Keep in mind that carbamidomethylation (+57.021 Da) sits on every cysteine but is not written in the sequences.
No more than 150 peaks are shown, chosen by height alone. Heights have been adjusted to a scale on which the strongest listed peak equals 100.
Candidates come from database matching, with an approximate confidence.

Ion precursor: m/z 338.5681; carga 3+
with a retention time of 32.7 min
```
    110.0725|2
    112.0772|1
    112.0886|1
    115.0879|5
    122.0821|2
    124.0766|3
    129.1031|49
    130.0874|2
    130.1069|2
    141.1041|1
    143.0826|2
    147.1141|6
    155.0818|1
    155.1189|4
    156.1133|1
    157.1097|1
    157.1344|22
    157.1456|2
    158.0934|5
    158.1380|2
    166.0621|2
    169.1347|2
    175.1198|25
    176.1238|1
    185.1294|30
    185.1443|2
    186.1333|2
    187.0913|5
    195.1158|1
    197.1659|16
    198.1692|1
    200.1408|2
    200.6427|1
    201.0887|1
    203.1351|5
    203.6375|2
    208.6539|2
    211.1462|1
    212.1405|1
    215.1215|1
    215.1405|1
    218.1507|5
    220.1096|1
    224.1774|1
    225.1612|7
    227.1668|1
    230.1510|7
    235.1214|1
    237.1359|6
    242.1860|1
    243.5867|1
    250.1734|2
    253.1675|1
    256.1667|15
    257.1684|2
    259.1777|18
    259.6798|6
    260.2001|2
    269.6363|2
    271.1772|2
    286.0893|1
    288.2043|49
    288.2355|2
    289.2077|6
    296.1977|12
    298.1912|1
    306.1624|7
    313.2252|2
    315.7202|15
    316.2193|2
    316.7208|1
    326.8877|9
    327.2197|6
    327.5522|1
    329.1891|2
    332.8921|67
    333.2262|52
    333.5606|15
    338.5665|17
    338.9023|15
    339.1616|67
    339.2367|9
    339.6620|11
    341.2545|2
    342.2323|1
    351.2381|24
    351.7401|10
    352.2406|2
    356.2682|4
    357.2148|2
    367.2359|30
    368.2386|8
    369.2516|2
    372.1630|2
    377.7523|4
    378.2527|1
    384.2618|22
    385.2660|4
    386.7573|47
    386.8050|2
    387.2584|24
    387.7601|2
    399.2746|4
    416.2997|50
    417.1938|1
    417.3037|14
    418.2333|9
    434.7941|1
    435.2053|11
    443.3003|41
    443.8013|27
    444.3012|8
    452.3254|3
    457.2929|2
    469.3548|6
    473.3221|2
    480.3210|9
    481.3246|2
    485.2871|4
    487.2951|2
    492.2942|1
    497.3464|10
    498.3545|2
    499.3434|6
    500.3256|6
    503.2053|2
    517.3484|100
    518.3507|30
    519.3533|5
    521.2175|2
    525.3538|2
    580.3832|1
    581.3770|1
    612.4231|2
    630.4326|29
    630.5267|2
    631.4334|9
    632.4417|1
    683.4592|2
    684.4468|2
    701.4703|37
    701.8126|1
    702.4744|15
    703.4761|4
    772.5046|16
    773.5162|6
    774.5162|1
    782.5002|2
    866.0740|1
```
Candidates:
1. KLAAITKLR, probability 99%
Formula: C46H88N14O11; Monoisotopic mass: 1012.6757 Da; Share of listed intensity explained: 77%; Bonds covered: 8 of 8; Organism: Homo sapiens
Fragment matches: 175.1198 y(1), 288.2043 y(2), 416.2997 y(3), 208.6539 y(3)^2, 517.3484 y(4), 259.1777 y(4)^2, 630.4326 y(5), 315.7202 y(5)^2, 701.4703 y(6), 351.2381 y(6)^2, 772.5046 y(7), 386.7573 y(7)^2, 443.3003 y(8)^2, 242.1860 b(2), 313.2252 b(3), 384.2618 b(4), 497.3464 b(5), 157.1097 y(1)-H2O, 158.0934 y(1)-NH3, 271.1772 y(2)-NH3, 399.2746 y(3)-NH3, 200.1408 y(3)-NH3^2, 500.3256 y(4)-NH3, 250.1734 y(4)-H2O^2, 612.4231 y(5)-H2O, 683.4592 y(6)-H2O, 684.4468 y(6)-NH3, 342.2323 y(6)-H2O^2, 377.7523 y(7)-H2O^2, 224.1774 b(2)-H2O, 225.1612 b(2)-NH3, 296.1977 b(3)-NH3, 367.2359 b(4)-NH3, 480.3210 b(5)-NH3, 580.3832 b(6)-H2O, 356.2682 a(4), 469.3548 a(5), 332.8921 parent-NH3^3, 338.5665 parent^3, 115.0879 internal-AA-CO, 143.0826 internal-AA, 157.1344 internal-LA-CO, 185.1294 internal-LA, 212.1405 internal-TK-H2O, 215.1405 internal-IT, 230.1510 internal-TK, 256.1667 internal-LAA, 357.2148 internal-AAIT, 369.2516 internal-LAAI, 112.0886 Imm-R-NH3, 158.1380 internal-LA-CO+i, 176.1238 y(1)+i, 186.1333 internal-LA+i, 200.6427 y(3)-NH3^2+i, 257.1684 internal-LAA+i, 259.6798 y(4)^2+i, 289.2077 y(2)+i, 316.2193 y(5)^2+i, 316.7208 y(5)^2+2i, 333.2262 parent-NH3^3+i, 333.5606 parent-NH3^3+2i, 338.9023 parent^3+i, 339.2367 parent^3+2i, 351.7401 y(6)^2+i, 352.2406 y(6)^2+2i, 368.2386 b(4)-NH3+i, 378.2527 y(7)-H2O^2+i, 385.2660 b(4)+i, 387.2584 y(7)^2+i, 387.7601 y(7)^2+2i, 417.3037 y(3)+i, 443.8013 y(8)^2+i, 444.3012 y(8)^2+2i, 481.3246 b(5)-NH3+i, 498.3545 b(5)+i, 518.3507 y(4)+i, 519.3533 y(4)+2i, 631.4334 y(5)+i, 632.4417 y(5)+2i, 702.4744 y(6)+i, 703.4761 y(6)+2i

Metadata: In terms of species, the sample is from Homo sapiens. Protease for the digest: trypsin. Fragmentation was carried out by HCD.